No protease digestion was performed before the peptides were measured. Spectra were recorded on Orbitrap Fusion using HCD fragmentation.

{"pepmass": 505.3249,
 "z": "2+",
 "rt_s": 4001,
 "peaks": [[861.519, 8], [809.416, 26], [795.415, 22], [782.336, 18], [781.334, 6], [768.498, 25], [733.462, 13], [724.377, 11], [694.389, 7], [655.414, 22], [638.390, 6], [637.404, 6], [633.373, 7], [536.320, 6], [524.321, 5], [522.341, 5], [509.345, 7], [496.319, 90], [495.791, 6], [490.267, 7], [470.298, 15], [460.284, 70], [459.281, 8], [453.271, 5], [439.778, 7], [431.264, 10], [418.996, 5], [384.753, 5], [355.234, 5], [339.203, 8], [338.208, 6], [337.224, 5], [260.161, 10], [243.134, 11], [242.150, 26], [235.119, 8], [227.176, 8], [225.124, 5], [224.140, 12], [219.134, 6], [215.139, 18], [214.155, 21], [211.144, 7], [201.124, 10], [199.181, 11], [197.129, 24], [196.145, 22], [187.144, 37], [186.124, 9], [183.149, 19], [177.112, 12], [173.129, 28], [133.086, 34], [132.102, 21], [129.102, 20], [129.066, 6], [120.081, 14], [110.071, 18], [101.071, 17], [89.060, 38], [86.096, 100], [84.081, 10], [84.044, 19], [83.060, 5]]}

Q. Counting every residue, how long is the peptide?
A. Residues: 9.

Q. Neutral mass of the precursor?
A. 1008.635 Da [(m/z − 1.00728) × 2].

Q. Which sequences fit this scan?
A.
1. QLLGKPIQL, 99%

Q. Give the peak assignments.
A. 132.102 y1 | 260.161 y2 | 470.298 y4 | 655.414 y6 | 768.498 y7 | 384.753 y7^2+ | 242.150 b2 | 355.234 b3 | 637.404 b6 | 439.778 b8^2+ | 243.134 y2-NH3 | 453.271 y4-NH3 | 638.390 y6-NH3 | 224.140 b2-H2O | 225.124 b2-NH3 | 337.224 b3-H2O | 338.208 b3-NH3 | 522.341 b5-H2O | 733.462 b7-NH3 | 861.519 b8-NH3 | 431.264 b8-NH3^2+ | 101.071 a1 | 214.155 a2 | 496.319 prec-H2O^2+ | 183.149 int PI-CO | 186.124 int GK | 199.181 int LL-CO | 211.144 int PI | 227.176 int LL | 339.203 int PIQ | 84.044 imm. Q-NH3 | 84.081 imm. K-NH3 | 86.096 imm. L/I

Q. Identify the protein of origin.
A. E3 ubiquitin-protein ligase SMURF1 (SMURF1, Q9HCE7), residues 517 to 525.

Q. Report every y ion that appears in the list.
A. y1, y2, y4, y6 and y7.

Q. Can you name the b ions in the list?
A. b2, b3, b6 and b8.